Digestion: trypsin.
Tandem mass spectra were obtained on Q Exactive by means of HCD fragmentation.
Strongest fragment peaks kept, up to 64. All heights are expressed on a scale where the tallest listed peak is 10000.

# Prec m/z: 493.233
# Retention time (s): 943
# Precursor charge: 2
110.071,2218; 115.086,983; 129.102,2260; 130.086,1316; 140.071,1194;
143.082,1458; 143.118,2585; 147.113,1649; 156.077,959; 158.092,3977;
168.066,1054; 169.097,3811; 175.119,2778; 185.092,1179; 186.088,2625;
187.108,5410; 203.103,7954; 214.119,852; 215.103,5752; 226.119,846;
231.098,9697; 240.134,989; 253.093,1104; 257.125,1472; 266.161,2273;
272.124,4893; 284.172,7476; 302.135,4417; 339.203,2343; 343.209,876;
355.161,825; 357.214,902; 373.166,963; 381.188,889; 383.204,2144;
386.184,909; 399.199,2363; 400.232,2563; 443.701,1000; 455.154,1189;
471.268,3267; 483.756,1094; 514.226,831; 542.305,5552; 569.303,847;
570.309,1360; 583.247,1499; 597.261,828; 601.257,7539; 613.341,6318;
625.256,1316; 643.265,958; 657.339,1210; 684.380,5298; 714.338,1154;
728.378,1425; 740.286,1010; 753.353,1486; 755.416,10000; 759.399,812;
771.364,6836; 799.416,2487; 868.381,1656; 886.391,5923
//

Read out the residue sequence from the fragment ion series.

Given a precursor m/z of 493.233 and a charge of 2+, the neutral mass equals 984.451 Da.

y series | from C-terminus | start H2O + H+ (19.018):
y1 147.113: +128.095 = K
y2 284.172: +137.059 = H
y3 399.199: +115.027 = D
y4 514.226: +115.027 = D
y5 601.257: +87.031 = S
y6 714.338: +113.081 = L/I
y7 771.364: +57.026 = G
y8 886.391: +115.027 = D
Taking the last y ion from MH+ leaves 99.07 = V

Starting from a proton (1.007), the b series reads from the N-terminus:
b2 215.103: +214.096 = tentatively D + V, order unknown
b3 272.124: +57.021 = G

The peptide matched here is VDGLSDDHK; its mass is calculated as 984.451 Da. Note that the steps do not separate L from I.

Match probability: 99%
Annotation:
m/z 110.071: Imm-H
m/z 129.102: y1-H2O
m/z 130.086: y1-NH3
m/z 147.113: y1
m/z 187.108: a2
m/z 215.103: b2
m/z 266.161: y2-H2O
m/z 272.124: b3
m/z 284.172: y2
m/z 381.188: y3-H2O
m/z 386.184: y7^2
m/z 399.199: y3
m/z 443.701: y8^2
m/z 455.154: int(SDDH)
m/z 514.226: y4
m/z 583.247: y5-H2O
m/z 601.257: y5
m/z 714.338: y6
m/z 753.353: y7-H2O
m/z 771.364: y7
m/z 868.381: y8-H2O
m/z 886.391: y8